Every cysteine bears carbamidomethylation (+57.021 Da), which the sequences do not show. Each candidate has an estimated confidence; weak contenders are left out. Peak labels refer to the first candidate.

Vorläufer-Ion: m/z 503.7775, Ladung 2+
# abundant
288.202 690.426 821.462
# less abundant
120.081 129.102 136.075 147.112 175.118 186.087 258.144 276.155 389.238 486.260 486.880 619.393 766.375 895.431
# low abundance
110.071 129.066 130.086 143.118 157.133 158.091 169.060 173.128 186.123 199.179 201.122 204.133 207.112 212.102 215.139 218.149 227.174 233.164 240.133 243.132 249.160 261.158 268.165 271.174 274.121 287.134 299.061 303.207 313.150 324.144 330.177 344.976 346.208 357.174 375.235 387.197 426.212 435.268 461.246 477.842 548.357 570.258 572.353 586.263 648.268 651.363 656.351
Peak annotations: y1 at 175.118, y2 at 288.202, y3 at 435.268, y4 at 548.357, y5 at 619.393, y6 at 690.426, y7 at 821.462, b2 at 186.087, y2-NH3 at 271.174, b2-NH3 at 169.060, a2 at 158.091, int. LF-CO at 233.164, int. LF at 261.158, int. MAA at 274.121, imm. F at 120.081
Candidate sequences:
1. GQMAALFLR (0.99)
Calculated mass: 1005.5430 Da; Bonds covered: 7 of 8; Protein match: pantothenate kinase (PPAR00522_LOCUS17333, A0A7S0VFF7); Observed mass: 1005.540 Da

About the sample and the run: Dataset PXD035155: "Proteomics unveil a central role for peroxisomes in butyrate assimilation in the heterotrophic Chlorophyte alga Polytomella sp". Species sampled: Polytomella sp. SAG 198.80. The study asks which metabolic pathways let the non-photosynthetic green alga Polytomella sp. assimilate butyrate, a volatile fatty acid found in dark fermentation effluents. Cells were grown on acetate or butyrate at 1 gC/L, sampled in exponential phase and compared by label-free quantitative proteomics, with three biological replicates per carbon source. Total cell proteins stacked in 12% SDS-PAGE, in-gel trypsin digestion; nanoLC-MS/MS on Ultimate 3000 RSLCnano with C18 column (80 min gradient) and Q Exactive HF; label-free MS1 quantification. enzyme=trypsin. Acquisition was done on Q Exactive HF.